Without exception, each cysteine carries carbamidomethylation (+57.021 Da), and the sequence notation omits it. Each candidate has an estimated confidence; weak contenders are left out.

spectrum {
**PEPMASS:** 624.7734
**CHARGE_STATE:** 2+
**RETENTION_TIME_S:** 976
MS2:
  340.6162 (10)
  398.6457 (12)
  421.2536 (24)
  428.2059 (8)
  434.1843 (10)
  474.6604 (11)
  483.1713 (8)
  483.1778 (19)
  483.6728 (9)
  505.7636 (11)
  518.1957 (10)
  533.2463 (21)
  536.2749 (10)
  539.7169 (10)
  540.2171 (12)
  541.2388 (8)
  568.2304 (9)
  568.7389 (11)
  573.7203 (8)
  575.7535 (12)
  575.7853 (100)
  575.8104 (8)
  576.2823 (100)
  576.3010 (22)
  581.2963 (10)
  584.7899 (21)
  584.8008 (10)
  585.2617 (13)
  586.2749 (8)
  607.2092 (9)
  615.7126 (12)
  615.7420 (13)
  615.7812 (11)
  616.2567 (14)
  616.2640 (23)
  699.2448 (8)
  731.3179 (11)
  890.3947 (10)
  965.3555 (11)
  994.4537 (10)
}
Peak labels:
699.2448 → y5+
965.3555 → y7+
483.1778 → y7++
539.7169 → y8++
568.2304 → y9++
421.2536 → b4+
434.1843 → y7-H3PO4++
474.6604 → y7-NH3++
575.7853 → p-H3PO4++
616.2567 → p-NH3++
540.2171 → y8++ 13C
576.2823 → p-H3PO4++ 13C
Proposed peptide: LGIHEDS(ph)QNR (firm)
Calculated monoisotopic mass: 1247.5296 Da
Backbone bonds with an ion: 5 of 9
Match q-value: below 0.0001
Protein: Heat shock protein HSP 90-alpha (HSP90AA1, P07900)
Organism: Homo sapiens
Observed mass: 1247.532 Da

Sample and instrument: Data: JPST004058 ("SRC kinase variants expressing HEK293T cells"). The material is from Homo sapiens. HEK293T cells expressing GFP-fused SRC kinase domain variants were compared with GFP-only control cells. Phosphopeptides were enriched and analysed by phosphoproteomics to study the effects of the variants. The sample: strain: HEK293T; material: cell lysate; extract: TiO2 phosphopeptide enrichment. Digestion protease: trypsin.